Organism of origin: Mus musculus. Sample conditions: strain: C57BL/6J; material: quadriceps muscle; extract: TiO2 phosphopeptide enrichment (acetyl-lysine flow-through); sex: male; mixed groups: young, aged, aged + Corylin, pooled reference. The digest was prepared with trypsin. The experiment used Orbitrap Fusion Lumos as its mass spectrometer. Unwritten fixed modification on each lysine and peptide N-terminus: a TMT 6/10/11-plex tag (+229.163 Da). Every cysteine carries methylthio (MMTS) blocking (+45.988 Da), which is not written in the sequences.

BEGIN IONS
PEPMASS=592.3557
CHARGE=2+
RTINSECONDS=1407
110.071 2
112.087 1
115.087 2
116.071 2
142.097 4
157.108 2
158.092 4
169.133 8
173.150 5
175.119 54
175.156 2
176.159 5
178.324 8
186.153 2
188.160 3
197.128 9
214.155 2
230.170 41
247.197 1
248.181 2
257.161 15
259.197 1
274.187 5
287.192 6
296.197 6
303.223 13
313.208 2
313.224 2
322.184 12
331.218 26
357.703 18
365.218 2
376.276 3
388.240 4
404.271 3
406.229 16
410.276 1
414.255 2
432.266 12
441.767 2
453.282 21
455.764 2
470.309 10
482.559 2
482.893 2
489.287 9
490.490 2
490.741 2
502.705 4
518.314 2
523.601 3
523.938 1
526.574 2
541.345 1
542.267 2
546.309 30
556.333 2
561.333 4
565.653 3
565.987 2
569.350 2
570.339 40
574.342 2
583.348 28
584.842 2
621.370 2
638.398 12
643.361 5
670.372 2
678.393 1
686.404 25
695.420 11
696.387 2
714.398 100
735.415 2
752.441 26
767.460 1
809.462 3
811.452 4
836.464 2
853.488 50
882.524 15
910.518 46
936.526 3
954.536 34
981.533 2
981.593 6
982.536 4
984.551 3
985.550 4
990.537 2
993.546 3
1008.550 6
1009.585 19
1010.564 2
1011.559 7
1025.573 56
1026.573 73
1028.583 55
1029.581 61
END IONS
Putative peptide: TTGGPAPVVR
Reliability: confident, 99%
Precursor mass error: +3.8 ppm
Share of listed intensity explained: 55%
Bonds covered: 9 of 9
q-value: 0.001
Taxon: Mus musculus
Precursor neutral mass: 1182.697 Da
Stretches of unproven order: none
Peak labels:
175.119	y1 +R
274.187	y2 +V
470.309	y4 +PV
541.345	y5 +A
638.398	y6 +P
695.420	y7 +G
752.441	y8 +G
853.488	y9 +T
331.218	b1 +T
432.266	b2 +T
489.287	b3 +G
546.309	b4 +G
643.361	b5 +P
714.398	b6 +A
811.452	b7 +P
910.518	b8 +V
1009.585	b9 +V
157.108	y1-H2O
158.092	y1-NH3
257.161	y2-NH3
453.282	y4-NH3
621.370	y6-NH3
678.393	y7-NH3
735.415	y8-NH3
836.464	y9-NH3
414.255	b2-H2O
696.387	b6-H2O
303.223	a1
404.271	a2
518.314	a4
686.404	a6
882.524	a8
981.593	a9
583.348	precursor-H2O++
169.133	int. PV-CO
197.128	int. PV
296.197	int. PVV
365.218	int. PAPV
112.087	imm(R-NH3)
230.170	cleaved tag